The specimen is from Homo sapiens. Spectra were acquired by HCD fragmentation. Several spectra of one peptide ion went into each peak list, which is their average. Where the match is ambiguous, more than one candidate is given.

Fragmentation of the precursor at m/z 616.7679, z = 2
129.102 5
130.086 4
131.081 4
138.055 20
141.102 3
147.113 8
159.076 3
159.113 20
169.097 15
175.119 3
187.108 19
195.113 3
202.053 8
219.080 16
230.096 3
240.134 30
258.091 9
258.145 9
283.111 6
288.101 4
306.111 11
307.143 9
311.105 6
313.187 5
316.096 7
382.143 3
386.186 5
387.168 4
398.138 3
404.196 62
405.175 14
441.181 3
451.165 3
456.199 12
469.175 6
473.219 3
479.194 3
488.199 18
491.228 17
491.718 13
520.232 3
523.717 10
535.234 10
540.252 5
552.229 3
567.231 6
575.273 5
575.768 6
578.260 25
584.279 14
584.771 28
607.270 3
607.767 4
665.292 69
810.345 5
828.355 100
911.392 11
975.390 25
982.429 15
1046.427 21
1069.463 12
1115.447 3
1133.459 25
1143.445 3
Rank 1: VSAM[Oxidation]YSSSPC[Carbamidomethyl]K [very strong, 99%]
Elemental formula: C50H81N13O19S2 | Theoretical neutral mass: 1231.5213 Da | Share of listed intensity explained: 88% | Cleavages seen: 10 of 10
Peak identities: 147.113 y1+ +K | 307.143 y2+ +C[Carbamidomethyl] | 404.196 y3+ +P | 491.228 y4+ +S | 578.260 y5+ +S | 665.292 y6+ +S | 828.355 y7+ +Y | 975.390 y8+ +M[Oxidation] | 488.199 y8++ | 1046.427 y9+ +A | 523.717 y9++ | 1133.459 y10+ +S | 567.231 y10++ | 187.108 b2+ +VS | 258.145 b3+ +A | 405.175 b4+ +M[Oxidation] | 129.102 y1-H2O+ | 130.086 y1-NH3+ | 386.186 y3-H2O+ | 473.219 y4-H2O+ | 810.345 y7-H2O+ | 911.392 y8-CH4SO+ | 456.199 y8-CH4SO++ | 479.194 y8-H2O++ | 982.429 y9-CH4SO+ | 491.718 y9-CH4SO++ | 1069.463 y10-CH4SO+ | 1115.447 y10-H2O+ | 535.234 y10-CH4SO++ | 169.097 b2-H2O+ | 240.134 b3-H2O+ | 387.168 b4-H2O+ | 159.113 a2+ | 584.771 p-CH4SO++ | 607.767 p-H2O++ | 131.081 internal SA-CO | 159.076 internal SA | 219.080 internal AM[Oxidation] | 230.096 internal PC[Carbamidomethyl]-CO | 258.091 internal PC[Carbamidomethyl] | 283.111 internal M[Oxidation]Y-CO | 288.101 internal SAM[Oxidation]-H2O | 306.111 internal SAM[Oxidation] | 311.105 internal M[Oxidation]Y | 382.143 internal AM[Oxidation]Y | 398.138 internal M[Oxidation]YS | 469.175 internal SAM[Oxidation]Y